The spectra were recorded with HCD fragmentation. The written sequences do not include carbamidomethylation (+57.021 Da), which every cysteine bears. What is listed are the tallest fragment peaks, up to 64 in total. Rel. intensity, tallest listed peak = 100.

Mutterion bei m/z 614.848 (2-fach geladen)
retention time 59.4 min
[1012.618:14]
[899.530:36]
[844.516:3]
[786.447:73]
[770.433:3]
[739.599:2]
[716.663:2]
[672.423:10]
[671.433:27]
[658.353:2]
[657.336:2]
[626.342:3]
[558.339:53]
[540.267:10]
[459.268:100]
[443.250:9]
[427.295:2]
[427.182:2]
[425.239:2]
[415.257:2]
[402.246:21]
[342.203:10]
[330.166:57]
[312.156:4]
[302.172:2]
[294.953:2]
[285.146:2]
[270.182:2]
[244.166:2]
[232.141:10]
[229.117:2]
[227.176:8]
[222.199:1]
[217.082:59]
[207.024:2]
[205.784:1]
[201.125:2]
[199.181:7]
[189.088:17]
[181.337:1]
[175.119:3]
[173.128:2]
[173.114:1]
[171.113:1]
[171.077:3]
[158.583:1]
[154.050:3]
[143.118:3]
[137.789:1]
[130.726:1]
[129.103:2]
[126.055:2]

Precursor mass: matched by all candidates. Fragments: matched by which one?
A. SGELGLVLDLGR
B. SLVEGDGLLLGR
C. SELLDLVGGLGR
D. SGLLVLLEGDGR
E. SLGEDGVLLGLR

Answer: C, SELLDLVGGLGR. Series b and y, matched ions: 2 for A, 3 for B, 12 for C, 2 for D and 2 for E.

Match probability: 99%
Fragment assignments: [(175.119, "y1"), (232.141, "y2"), (402.246, "y4"), (459.268, "y5"), (558.339, "y6"), (786.447, "y8"), (899.530, "y9"), (1012.618, "y10"), (217.082, "b2"), (330.166, "b3"), (443.250, "b4"), (770.433, "b7"), (312.156, "b3-H2O"), (425.239, "b4-H2O"), (540.267, "b5-H2O"), (189.088, "a2"), (302.172, "a3"), (415.257, "a4"), (143.118, "int GL-CO"), (171.113, "int GL"), (199.181, "int LL-CO"), (201.125, "int LD-CO"), (227.176, "int LL"), (229.117, "int LD"), (270.182, "int LVG"), (342.203, "int LLD")]